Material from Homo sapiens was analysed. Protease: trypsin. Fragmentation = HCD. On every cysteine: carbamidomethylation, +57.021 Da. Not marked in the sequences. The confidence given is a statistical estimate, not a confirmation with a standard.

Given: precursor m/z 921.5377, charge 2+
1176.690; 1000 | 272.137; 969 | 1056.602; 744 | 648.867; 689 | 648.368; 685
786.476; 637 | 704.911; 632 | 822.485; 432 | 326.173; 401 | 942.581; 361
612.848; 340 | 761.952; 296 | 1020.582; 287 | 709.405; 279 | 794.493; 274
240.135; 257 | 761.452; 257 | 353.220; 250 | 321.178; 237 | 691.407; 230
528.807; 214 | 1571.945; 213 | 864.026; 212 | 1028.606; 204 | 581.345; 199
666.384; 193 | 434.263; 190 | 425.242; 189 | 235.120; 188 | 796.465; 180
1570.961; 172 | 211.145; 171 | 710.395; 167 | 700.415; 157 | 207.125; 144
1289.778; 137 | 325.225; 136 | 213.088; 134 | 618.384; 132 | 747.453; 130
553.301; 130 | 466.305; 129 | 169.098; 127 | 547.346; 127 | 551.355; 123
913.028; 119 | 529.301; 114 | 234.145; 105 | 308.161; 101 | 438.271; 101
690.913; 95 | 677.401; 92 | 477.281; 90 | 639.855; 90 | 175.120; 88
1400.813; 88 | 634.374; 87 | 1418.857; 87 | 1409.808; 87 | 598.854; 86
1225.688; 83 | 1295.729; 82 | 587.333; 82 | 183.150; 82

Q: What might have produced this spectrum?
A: RDPLVQLPHPAALISSK
Reliability: 99%

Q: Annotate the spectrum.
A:
169.098 → internal-PA
183.150 → internal-PL-CO
207.125 → internal-PH-CO
211.145 → internal-PL
213.088 → internal-DP
234.145 → y2
235.120 → internal-PH
240.135 → internal-PAA
272.137 → b2
321.178 → y3
326.173 → internal-DPL
353.220 → internal-PAAL
425.242 → internal-DPLV
434.263 → y4
438.271 → internal-PLVQ
466.305 → internal-PAALI
528.807 → b9++
547.346 → y5
551.355 → internal-PLVQL
581.345 → b5
587.333 → internal-PHPAAL
612.848 → b11++
618.384 → y6
639.855 → b12-NH3++
648.368 → b12++
648.867 → b12++ isotope
704.911 → b13++
709.405 → b6
761.452 → b14++
761.952 → b14++ isotope
786.476 → y8
794.493 → a7
796.465 → b15-NH3++
822.485 → b7
913.028 → precursor-NH3++
1020.582 → y10
1028.606 → a9
1056.602 → b9
1295.729 → b12
1570.961 → y15

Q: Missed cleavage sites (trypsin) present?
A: Yes, 1: after R1.

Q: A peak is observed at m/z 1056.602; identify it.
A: m/z 1056.602, ion b9, the first 9 residues (RDPLVQLPH), charge 1+.

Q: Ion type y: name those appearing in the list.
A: y2, y3, y4, y5, y6, y8, y10 and y15.